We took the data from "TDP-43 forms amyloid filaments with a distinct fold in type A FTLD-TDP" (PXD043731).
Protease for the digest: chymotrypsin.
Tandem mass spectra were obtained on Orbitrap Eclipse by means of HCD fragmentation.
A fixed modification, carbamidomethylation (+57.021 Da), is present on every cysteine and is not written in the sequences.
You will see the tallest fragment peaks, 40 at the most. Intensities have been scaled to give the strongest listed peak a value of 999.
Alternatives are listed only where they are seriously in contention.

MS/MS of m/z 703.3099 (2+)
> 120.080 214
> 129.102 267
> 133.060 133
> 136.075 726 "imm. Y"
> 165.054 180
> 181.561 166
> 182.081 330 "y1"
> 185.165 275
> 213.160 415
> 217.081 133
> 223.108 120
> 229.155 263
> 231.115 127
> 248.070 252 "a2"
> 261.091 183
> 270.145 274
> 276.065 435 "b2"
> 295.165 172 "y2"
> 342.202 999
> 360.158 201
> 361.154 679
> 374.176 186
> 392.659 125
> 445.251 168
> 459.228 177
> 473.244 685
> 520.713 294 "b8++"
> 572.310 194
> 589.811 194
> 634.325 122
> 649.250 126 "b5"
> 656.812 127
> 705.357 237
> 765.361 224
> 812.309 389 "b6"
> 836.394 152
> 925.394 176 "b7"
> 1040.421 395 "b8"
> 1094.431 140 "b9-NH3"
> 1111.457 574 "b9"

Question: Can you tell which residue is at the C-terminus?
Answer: Tyrosine, symbol Y.

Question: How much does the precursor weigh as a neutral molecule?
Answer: That works out to 1404.605 Da: (m/z − 1.00728) × 2.

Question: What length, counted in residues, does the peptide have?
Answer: 11 residues in total.

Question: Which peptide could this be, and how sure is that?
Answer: DCMKNYLDAIY, near certain, 99%